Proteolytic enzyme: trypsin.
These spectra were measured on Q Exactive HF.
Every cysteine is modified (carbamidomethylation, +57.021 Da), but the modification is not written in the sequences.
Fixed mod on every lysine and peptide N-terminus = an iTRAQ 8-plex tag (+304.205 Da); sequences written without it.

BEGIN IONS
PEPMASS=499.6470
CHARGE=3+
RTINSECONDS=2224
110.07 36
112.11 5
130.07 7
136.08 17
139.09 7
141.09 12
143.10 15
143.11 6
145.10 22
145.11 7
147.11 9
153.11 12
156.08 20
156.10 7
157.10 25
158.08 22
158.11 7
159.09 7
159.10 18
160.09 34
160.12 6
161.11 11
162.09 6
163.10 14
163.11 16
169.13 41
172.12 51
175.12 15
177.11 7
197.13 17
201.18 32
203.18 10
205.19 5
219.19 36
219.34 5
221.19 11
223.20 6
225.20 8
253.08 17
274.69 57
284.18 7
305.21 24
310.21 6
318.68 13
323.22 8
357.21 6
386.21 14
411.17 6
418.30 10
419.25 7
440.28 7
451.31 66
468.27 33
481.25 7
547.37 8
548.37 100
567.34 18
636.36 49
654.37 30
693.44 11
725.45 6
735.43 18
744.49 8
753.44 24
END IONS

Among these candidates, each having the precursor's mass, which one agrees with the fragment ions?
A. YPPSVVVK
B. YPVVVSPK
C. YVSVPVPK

Result: C, YVSVPVPK.

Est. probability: 98%
Fragment assignments:
- 136.08: imm. Y
- 274.69: y2²⁺
- 305.21: tag ion
- 440.28: a1
- 451.31: y1
- 468.27: b1
- 548.37: y2
- 567.34: b2
- 636.36: b3-H2O
- 654.37: b3
- 725.45: a4
- 735.43: b4-H2O
- 744.49: y4
- 753.44: b4